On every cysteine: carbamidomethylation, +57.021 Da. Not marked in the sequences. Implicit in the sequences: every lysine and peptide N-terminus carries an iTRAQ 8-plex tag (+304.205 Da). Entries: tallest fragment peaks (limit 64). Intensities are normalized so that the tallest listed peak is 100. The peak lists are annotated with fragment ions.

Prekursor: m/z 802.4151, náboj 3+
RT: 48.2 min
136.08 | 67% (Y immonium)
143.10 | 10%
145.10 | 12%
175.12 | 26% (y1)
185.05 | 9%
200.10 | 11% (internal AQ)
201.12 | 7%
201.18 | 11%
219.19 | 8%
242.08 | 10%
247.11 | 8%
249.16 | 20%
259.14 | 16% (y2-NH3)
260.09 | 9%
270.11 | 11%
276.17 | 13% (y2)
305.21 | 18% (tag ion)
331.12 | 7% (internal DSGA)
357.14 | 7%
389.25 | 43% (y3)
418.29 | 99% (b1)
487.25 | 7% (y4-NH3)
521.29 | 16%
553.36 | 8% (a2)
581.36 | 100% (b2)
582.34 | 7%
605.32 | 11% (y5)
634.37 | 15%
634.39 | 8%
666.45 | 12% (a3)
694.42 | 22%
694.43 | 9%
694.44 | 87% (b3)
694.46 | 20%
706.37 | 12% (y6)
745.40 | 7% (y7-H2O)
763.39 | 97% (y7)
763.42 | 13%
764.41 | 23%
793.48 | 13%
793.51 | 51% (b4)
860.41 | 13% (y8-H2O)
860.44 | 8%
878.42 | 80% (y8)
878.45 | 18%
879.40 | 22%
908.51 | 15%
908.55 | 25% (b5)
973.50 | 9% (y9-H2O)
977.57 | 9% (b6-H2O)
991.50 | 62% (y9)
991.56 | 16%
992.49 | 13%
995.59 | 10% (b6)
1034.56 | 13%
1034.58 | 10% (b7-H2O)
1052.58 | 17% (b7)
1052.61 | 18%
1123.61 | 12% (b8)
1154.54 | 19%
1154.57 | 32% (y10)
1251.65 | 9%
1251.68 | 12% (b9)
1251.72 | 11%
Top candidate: IYLVDSGAQYLDGTTDITR (confidence 99%)
Mods: only the fixed ones
Chemical formula: C99[13C]7H169N26[15N]O36
Bond coverage: 17 of 18
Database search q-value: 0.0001
Neutral mass: 2404.223 Da

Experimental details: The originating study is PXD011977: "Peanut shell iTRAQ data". Species of origin: Arachis hypogaea. Recorded for this sample: run type: fraction series; material: shell; extract: high-pH reversed-phase peptide fraction; itraq channels: mixed treatment conditions. enzyme=trypsin. Instrument used: TripleTOF 5600.